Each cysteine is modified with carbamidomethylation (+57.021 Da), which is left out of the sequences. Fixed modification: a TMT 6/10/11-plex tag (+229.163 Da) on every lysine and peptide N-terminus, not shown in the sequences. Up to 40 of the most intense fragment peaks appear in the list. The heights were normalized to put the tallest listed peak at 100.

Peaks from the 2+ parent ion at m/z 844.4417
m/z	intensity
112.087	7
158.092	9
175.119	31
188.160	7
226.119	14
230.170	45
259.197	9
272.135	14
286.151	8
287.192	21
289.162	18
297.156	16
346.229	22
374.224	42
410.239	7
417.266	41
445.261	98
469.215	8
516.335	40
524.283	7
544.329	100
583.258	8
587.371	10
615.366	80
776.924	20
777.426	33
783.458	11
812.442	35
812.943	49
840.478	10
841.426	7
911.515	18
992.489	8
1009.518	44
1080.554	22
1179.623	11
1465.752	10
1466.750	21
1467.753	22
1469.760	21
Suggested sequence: GSAVAPAGALNNM[Oxidation]NR
Est. probability: 0.99
Modifications: oxidation on M13; Calculated mass: 1686.8674 Da; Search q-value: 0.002; Source protein: Importin alpha re-exporter, putative (PF3D7_0932800, Q8I2I8); Precursor neutral mass: 1686.869 Da
Fragment assignments: y1 (175.119), y2 (289.162), b1 (287.192), b2 (374.224), b3 (445.261), b4 (544.329), b5 (615.366), b7 (783.458), b8 (840.478), b9 (911.515), y1-NH3 (158.092), y2-NH3 (272.135), y8-CH4SO (841.426), y10-CH4SO (1009.518), y11-CH4SO (1080.554), y12-CH4SO (1179.623), a1 (259.197), a2 (346.229), a3 (417.266), a4 (516.335), a5 (587.371), precursor-CH4SO 2+ (812.442), internal PAG (226.119), internal APAG (297.156), internal PAGAL (410.239), internal PAGALN (524.283), R-NH3 immonium (112.087), intact tag (230.170), precursor-CH4SO 2+ isotope (812.943)

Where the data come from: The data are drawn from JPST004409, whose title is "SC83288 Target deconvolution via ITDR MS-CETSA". The analysed material came from Plasmodium falciparum. Recorded for this sample: run type: fraction series; material: live cells; treatment: SC83288 dose series and vehicle (DMSO); thermal challenge temperature: 37 °C; TMT channels: 10-point SC83288 concentration range and DMSO; fraction: 8. Enzymatic digestion was performed using trypsin. Peptides were fragmented with HCD and the spectra were recorded on Q Exactive.